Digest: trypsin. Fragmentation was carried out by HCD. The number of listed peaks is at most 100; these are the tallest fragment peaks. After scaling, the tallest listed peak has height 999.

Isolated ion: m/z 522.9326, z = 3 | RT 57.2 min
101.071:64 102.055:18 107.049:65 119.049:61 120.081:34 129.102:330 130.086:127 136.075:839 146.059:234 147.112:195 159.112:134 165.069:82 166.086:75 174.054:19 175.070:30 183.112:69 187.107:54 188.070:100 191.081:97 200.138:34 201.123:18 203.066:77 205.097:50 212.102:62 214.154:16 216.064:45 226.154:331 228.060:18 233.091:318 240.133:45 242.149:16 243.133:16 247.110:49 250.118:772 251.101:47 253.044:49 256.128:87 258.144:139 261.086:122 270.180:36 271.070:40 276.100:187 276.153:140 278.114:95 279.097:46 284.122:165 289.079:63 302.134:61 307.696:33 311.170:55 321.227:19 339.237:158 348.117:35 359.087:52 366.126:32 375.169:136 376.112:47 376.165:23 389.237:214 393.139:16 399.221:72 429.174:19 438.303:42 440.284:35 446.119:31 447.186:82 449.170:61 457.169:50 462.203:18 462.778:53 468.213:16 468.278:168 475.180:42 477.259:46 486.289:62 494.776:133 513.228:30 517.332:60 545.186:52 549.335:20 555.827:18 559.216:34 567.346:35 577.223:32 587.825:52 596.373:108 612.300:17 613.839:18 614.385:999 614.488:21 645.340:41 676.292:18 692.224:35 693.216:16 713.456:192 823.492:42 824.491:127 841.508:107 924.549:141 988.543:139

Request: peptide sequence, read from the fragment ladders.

The precursor at m/z 522.9326 with charge 3+ has a neutral mass of 1565.776 Da.

Start at 19.018 (water plus a proton) and follow the y series from the C-terminus:
y1 147.112: +128.094 = K
y2 276.153: +129.041 = E
y3 389.237: +113.084 = L/I
y4 517.332: +128.095 = K
y5 614.385: +97.053 = P
y6 713.456: +99.071 = V
y7 841.508: +128.052 = Q
y8 988.543: +147.035 = M(+15.99)
MH+ exceeds the last y ion by 578.24, corresponding to a stretch that the mass alone does not identify

b ladder (N-terminus first), start = proton (1.007):
b2 278.114: +277.107 = a gap that could be N + Y
b3 393.139: +115.025 = D

The complement of y 988.543 lies 186.11 from b 393.139: a gap that could be S + V

The steps fix [277.107]D[186.11]M(ox)QVPKLEK, where a mass stands for residues that they leave open. Leu and Ile weigh the same, so both are written L.

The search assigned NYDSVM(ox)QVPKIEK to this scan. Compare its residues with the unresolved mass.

277.107 = NY (calculated 277.106)
186.11 = SV (calculated 186.100)
Calculated mass 1565.776 Da; observed 1565.776 Da.

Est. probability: 99%
Fragment matches:
y(1)	147.112
y(2)	276.153
y(3)	389.237
y(4)	517.332
y(5)	614.385
y(5)^2	307.696
y(6)	713.456
y(7)	841.508
y(8)	988.543
y(8)^2	494.776
y(10)^2	587.825
y(11)^2	645.340
b(2)	278.114
b(3)	393.139
y(1)-H2O	129.102
y(1)-NH3	130.086
y(2)-H2O	258.144
y(5)-H2O	596.373
y(7)-H2O	823.492
y(7)-NH3	824.491
y(8)-CH4SO	924.549
y(8)-CH4SO^2	462.778
y(10)-CH4SO^2	555.827
b(2)-NH3	261.086
b(3)-NH3	376.112
a(2)	250.118
int SV-CO	159.112
int DS-CO	175.070
int SV	187.107
int DS	203.066
int PK	226.154
int IE	243.133
int VM(ox)	247.110
int YD-CO	251.101
int M(ox)Q	276.100
int YD	279.097
int DSV-H2O	284.122
int DSV	302.134
int PKI	339.237
int YDS-H2O	348.117
int YDS	366.126
int VM(ox)Q	375.169
int VPKI	438.303
int DSVM(ox)	449.170
int SVM(ox)Q	462.203
int PKIE	468.278
immonium Q	101.071
immonium E	102.055
immonium Y	136.075